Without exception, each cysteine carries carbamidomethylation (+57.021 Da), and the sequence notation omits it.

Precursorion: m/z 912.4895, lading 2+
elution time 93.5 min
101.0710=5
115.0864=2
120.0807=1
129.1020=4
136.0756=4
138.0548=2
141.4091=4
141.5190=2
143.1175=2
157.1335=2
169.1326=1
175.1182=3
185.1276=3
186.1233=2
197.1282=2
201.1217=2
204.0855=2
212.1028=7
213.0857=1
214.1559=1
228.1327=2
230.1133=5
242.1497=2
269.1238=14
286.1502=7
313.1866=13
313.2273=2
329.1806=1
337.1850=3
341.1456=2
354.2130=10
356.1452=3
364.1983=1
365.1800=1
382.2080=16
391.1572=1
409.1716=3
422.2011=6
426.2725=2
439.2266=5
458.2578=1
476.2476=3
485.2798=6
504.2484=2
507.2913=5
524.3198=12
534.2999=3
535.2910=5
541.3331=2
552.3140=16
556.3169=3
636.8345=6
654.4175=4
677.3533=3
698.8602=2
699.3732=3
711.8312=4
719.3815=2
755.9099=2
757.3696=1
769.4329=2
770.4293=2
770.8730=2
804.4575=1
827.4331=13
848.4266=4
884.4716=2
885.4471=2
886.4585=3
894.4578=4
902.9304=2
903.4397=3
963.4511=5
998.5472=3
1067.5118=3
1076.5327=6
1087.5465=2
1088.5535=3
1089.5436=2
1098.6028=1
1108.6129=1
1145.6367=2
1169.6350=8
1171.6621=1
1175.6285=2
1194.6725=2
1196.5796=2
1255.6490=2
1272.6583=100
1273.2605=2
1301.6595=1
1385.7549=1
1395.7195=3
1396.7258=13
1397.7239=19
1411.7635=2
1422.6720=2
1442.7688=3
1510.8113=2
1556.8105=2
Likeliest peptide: GLPNGIPVIDEYAPVNR, probability 99%
Chemical formula: C82H130N22O25 | Mass error: +3.7 ppm | Matched intensity: 56% | Cleavages seen: 12 of 16 | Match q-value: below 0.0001 | Observed mass: 1822.964 Da | Order not fixed by the main ion series: G1-L2, P7-V8, P14-N16
Peaks accounted for: y1 +R at 175.1182, y4 +PVN at 485.2798, y5 +A at 556.3169, y6 +Y at 719.3815, y7 +E at 848.4266, y8 +D at 963.4511, y9 +I at 1076.5327, y11 +PV at 1272.6583, y11^2 at 636.8345, y12 +I at 1385.7549, y13 +G at 1442.7688, y14 +N at 1556.8105, y15^2 +P at 827.4331, b4 at 382.2080, b5 +G at 439.2266, b6 +I at 552.3140, y11-NH3 at 1255.6490, b4-H2O at 364.1983, b4-NH3 at 365.1800, b5-NH3 at 422.2011, b6-H2O at 534.2999, b6-NH3 at 535.2910, b11-NH3 at 1088.5535, a2 at 143.1175, a4 at 354.2130, a6 at 524.3198, internal PV-CO at 169.1326, internal PV at 197.1282, internal PN at 212.1028, internal PNG at 269.1238, immonium Y at 136.0756
Probably mixed in: AIQLPSDVIDAGLAANPR (2+, m/z 911.00): b2 at 185.1276, b3 at 313.1866, b4 at 426.2725, y8 at 769.4329, y14 at 1395.7195

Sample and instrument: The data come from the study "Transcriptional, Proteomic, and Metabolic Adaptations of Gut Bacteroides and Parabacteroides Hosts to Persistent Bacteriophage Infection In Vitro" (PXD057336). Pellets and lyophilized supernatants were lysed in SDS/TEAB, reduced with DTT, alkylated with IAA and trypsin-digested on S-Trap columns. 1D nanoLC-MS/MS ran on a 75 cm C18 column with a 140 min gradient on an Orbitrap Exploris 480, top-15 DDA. Digest: trypsin. The instrument in this experiment was Orbitrap Exploris 480; ions were fragmented by HCD.